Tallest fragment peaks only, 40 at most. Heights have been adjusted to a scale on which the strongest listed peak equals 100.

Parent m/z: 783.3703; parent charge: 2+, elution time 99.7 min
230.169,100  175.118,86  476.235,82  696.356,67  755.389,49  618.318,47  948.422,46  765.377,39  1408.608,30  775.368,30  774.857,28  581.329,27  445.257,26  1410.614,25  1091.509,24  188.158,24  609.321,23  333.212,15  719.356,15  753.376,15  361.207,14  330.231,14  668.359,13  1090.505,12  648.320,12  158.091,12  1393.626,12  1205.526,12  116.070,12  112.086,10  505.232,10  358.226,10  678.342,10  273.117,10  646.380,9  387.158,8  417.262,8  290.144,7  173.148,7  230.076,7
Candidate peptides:
- (+229.16)-MDATANDITNDR	99%
Modified residues: a TMT 6/10/11-plex tag on the N-terminus; Chemical formula: C59[13C]4H105N18[15N]O25S; Mass error: -6.0 ppm; Source protein: Protein disulfide-isomerase A4 (Pdia4, P38659); Observed mass: 1564.726 Da
Peak labels: 112.086 (Imm-R-NH3) | 158.091 (y1-NH3) | 175.118 (y1) | 230.076 (internal ND) | 230.169 (cleaved tag) | 273.117 (y2-NH3) | 290.144 (y2) | 333.212 (a1) | 361.207 (b1) | 387.158 (y3-NH3) | 476.235 (b2) | 505.232 (y4) | 618.318 (y5) | 648.320 (b4) | 719.356 (b5) | 774.857 (precursor-NH3²⁺) | 948.422 (b7) | 1090.505 (y10) | 1205.526 (y11)

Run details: The study's record names Mus musculus and Rattus norvegicus. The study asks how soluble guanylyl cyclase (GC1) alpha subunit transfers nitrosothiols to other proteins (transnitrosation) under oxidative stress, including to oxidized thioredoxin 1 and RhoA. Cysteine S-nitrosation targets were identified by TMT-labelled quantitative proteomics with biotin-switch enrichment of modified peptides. Protein cleavage by trypsin. MS used: Q Exactive HF.